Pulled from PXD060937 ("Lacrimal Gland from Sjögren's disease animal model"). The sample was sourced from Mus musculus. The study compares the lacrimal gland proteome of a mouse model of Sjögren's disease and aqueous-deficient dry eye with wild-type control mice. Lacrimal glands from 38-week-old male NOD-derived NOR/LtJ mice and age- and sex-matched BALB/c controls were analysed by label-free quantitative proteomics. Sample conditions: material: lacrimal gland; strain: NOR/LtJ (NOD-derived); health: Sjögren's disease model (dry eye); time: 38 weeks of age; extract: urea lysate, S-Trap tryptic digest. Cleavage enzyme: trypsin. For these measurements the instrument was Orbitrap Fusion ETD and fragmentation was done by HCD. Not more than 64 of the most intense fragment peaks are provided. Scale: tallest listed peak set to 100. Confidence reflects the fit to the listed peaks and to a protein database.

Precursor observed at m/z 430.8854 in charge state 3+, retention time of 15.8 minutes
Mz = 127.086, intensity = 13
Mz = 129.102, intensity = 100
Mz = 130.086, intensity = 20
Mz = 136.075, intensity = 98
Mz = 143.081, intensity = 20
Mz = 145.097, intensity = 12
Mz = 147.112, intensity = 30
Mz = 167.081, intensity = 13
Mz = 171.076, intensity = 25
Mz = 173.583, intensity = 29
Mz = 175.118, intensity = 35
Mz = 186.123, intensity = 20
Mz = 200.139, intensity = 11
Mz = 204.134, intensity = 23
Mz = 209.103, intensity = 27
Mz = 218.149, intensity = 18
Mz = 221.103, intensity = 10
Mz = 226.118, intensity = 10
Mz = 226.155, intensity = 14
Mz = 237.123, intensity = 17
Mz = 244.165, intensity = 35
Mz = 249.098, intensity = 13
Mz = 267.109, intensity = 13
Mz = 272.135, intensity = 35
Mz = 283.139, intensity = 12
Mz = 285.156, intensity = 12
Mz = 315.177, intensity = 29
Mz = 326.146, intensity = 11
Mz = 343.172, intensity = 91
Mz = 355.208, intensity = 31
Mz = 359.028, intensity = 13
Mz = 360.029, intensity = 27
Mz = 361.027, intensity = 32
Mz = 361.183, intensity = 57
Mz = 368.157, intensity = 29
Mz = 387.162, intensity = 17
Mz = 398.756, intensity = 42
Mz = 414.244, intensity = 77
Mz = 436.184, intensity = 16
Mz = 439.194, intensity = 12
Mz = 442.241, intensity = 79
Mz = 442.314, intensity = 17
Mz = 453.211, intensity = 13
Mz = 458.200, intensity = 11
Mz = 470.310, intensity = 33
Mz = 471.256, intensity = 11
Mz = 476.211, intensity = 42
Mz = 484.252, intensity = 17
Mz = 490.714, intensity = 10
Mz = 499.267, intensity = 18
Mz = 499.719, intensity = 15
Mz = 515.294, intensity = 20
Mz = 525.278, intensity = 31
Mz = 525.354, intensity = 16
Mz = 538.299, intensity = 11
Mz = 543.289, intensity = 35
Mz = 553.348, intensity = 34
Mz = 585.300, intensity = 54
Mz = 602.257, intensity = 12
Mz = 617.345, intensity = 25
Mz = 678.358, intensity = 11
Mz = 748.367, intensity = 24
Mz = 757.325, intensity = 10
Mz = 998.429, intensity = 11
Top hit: RDAVTYTEHAK
Probability: 0.99
Mods: none
Formula: C55H87N17O19
Precursor error: -1.6 ppm
Backbone bonds with an ion: 9 of 10
Cleavage: one end was not made by the enzyme
Order not fixed by the main ion series: R1-D2
Assignments: 129.102: y1-H2O, 130.086: y1-NH3, 136.075: immonium Y, 147.112: y1, 200.139: y2-H2O, 218.149: y2, 272.135: b2, 315.177: a3, 326.146: b3-NH3, 343.172: b3, 355.208: y3, 368.157: int. TEH, 414.244: a4, 439.194: int. TEHA, 442.241: b4, 484.252: y4, 515.294: a5, 525.278: b5-H2O, 543.289: b5, 585.300: y5, 748.367: y6